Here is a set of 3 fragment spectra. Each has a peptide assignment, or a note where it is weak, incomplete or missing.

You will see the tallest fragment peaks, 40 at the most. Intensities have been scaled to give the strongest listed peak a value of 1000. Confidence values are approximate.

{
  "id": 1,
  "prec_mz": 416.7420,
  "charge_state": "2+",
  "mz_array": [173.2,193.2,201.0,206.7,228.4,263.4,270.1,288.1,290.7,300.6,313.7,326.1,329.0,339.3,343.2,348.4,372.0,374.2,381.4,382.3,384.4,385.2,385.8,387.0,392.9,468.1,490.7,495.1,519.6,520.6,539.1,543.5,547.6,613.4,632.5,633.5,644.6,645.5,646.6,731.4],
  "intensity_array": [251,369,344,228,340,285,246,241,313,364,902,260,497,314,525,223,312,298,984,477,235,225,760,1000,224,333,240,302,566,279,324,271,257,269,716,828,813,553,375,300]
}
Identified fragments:
632.5	y5
731.4	y6
201.0	b2
387.0	b4
173.2	a2
Possible peptides: {"TVVSEK[Acetyl]K": "80%", "TVVSEKK[Acetyl]": "15%"}
The doubt is over which residue is modified.

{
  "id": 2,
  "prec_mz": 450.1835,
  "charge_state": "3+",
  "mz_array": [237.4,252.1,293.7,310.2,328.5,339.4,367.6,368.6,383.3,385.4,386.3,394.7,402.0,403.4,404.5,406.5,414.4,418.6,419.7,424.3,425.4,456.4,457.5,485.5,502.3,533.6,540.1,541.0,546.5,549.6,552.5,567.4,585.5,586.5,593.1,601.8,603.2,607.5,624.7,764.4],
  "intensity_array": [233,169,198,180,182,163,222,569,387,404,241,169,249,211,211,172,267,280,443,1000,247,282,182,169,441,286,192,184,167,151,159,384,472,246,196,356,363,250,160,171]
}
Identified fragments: no ion series assigned
Possible peptides: no reliable match

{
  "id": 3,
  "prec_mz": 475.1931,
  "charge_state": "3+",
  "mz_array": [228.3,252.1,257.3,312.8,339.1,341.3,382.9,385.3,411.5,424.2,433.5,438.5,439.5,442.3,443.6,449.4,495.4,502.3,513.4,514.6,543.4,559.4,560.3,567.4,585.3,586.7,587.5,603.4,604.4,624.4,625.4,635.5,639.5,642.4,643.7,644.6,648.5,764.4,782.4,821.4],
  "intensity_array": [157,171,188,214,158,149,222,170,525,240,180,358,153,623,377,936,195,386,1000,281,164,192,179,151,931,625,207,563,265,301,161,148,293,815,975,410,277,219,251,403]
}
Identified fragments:
585.3	y4
642.4	y5
513.4	y8²⁺
341.3	b5²⁺
782.4	b6
639.5	b10²⁺
567.4	y4-H2O
764.4	b6-H2O
382.9	b6-H2O²⁺
Possible peptides: {"K[Acetyl]EVDS[Phospho]TGK[Acetyl]ST[Phospho]K": "45%", "K[Acetyl]EVDS[Phospho]TGK[Acetyl]S[Phospho]TK": "35%"}
The doubt is over which residue is modified.

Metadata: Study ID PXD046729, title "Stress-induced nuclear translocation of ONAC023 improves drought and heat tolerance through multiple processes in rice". The origin of the sample is Oryza sativa. Seedlings crosslinked with EGS and formaldehyde, proteins extracted and immunoprecipitated with anti-FLAG magnetic beads, eluted, briefly run on SDS-PAGE, in-gel trypsin digestion; LC-MS/MS on Orbitrap Velos Pro. Spectra from LTQ Orbitrap Velos. Fragment m/z values are accurate only to about 0.5.